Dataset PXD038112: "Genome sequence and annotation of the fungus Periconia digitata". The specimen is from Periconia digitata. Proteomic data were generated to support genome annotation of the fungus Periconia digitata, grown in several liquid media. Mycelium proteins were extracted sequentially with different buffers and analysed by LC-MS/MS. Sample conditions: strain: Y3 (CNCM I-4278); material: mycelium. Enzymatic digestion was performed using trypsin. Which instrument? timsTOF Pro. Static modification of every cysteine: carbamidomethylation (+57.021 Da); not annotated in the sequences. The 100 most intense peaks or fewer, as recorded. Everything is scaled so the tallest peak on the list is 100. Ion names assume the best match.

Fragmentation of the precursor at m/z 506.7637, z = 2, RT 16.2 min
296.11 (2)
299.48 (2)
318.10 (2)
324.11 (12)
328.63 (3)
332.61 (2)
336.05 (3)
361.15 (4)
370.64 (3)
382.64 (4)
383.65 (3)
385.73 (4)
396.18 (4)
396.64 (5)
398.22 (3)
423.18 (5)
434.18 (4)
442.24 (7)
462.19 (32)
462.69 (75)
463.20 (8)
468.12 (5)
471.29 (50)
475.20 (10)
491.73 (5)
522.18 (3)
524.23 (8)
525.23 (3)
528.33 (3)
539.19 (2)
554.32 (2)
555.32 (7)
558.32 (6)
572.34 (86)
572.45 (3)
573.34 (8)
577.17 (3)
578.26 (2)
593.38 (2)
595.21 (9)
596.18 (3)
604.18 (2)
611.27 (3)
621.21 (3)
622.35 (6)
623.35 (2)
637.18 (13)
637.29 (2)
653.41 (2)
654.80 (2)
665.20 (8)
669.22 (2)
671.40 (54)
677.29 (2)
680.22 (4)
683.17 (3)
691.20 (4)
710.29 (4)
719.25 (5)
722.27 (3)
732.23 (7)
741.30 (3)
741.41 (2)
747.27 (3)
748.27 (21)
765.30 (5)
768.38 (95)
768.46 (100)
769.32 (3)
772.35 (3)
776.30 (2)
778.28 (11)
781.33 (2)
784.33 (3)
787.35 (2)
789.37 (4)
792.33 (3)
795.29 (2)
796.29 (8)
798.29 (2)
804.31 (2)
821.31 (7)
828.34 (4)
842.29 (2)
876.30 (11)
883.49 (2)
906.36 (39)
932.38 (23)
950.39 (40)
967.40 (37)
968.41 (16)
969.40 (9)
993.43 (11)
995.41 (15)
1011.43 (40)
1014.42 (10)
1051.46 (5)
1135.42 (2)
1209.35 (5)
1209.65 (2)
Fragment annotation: 471.29 y4, 572.34 y5 +T, 671.40 y6 +V, 768.46 y7 +P, 883.49 y8 +D, 442.24 y8++, 554.32 y5-H2O, 423.18 b4-H2O, 524.23 b5-H2O, 622.35 PVTPNL internal, 573.34 y5 13C
Putative peptide: EDPVTPNLK
Chance of being right: 0.99
Chemical formula: C44H73N11O16 | Error: -10.7 ppm | Intensity explained: 30% | Protein: Translocon-associated protein subunit alpha (PDIGIT_LOCUS14072, A0A9W4UTW7) | Protein's organism: Periconia digitata | Precursor neutral mass: 1011.513 Da | Residues whose order the peaks leave open: P6-K9